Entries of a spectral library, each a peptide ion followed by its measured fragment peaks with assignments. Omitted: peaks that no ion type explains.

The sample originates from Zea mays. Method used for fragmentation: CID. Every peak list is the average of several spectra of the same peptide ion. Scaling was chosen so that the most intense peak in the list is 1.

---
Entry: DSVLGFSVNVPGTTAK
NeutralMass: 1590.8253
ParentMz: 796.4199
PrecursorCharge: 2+
ms2:
- [256.126, 0.03, "internal PGT"]
- [284.118, 0.20, "b3-H2O"]
- [302.130, 0.16, "b3"]
- [303.130, 0.03, "b3+i"]
- [387.220, 0.06, "a4"]
- [415.211, 0.11, "b4"]
- [416.220, 0.05, "b4+i"]
- [444.234, 0.06, "a5"]
- [454.220, 0.07, "b5-H2O"]
- [472.233, 0.14, "b5"]
- [556.306, 0.08, "y6-H2O"]
- [574.310, 1.00, "y6"]
- [591.305, 0.07, "a6"]
- [601.285, 0.12, "b6-H2O"]
- [619.305, 0.14, "b6"]
- [645.851, 0.17, "y13^2"]
- [673.379, 0.17, "y7"]
- [688.321, 0.08, "b7-H2O"]
- [706.333, 0.09, "b7"]
- [787.419, 0.61, "y8"]
- [787.892, 0.18, "precursor-NH3^2"]
- [805.396, 0.05, "b8"]
- [886.488, 0.33, "y9"]
- [919.441, 0.07, "b9"]
- [973.517, 0.61, "y10"]
- [1000.503, 0.04, "b10-H2O"]
- [1018.507, 0.17, "b10"]
- [1120.591, 0.19, "y11"]
- [1159.583, 0.03, "y12-H2O"]
- [1177.606, 0.45, "y12"]
- [1290.687, 0.13, "y13"]
How sure: 0.99